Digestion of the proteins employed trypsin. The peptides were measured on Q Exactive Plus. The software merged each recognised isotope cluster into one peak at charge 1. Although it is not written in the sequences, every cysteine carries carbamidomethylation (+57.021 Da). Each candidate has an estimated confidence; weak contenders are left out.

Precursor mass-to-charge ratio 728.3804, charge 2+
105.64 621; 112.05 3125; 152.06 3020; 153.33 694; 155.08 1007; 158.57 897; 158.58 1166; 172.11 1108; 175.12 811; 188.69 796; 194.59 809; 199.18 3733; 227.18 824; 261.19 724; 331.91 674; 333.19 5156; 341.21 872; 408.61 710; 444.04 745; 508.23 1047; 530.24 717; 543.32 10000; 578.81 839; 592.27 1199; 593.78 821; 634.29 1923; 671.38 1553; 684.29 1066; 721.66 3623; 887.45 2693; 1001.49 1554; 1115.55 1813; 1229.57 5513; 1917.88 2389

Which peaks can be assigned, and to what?
175.12  y1
333.19  y3
543.32  y5
671.38  y6
887.45  y8
1001.49  y9
1115.55  y10
1229.57  y11
227.18  b2
341.21  b3
199.18  a2

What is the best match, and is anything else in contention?
LLNNNSEQPIGTR
Match probability: 0.99

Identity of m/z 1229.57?
m/z 1229.57 is due to y11, that is, the last 11 residues (NNNSEQPIGTR), charge 1+.